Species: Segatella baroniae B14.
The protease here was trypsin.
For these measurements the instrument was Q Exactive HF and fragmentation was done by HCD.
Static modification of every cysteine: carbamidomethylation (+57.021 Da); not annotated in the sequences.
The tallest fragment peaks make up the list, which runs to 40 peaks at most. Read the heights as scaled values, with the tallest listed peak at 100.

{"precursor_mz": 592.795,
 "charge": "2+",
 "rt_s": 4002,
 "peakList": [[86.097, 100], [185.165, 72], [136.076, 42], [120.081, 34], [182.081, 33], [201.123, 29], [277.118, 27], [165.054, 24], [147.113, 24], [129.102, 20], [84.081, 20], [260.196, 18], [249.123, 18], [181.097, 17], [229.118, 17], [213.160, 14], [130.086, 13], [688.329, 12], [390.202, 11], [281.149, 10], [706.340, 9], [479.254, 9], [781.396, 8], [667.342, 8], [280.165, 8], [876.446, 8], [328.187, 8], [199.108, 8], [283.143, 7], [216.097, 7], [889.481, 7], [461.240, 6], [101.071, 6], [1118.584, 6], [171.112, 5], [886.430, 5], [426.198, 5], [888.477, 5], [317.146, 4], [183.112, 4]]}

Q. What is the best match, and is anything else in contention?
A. FELASGTPTVY
Confidence: 99%

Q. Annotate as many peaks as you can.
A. {"immonium L/I": 86.097, "immonium Y": 136.076, "immonium F": 120.081, "y1": 182.081, "internal-TV": 201.123, "b2": 277.118, "a2": 249.123, "internal-TP-H2O": 181.097, "b7-H2O": 688.329, "b3": 390.202, "y2": 281.149, "b7": 706.340, "y4": 479.254, "internal-TP": 199.108, "internal-ASG": 216.097, "b4": 461.240, "internal-TP-CO": 171.112, "b9-H2O": 886.430, "internal-ASGT": 317.146, "internal-TV-H2O": 183.112}

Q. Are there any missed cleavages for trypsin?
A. No, none.

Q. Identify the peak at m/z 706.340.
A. At m/z 706.340 the ion is b7, which denotes the first 7 residues (FELASGT), charge 1+.

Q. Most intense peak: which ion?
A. The ion observed at m/z 86.097 is immonium L/I. It represents the immonium ion of leucine or isoleucine.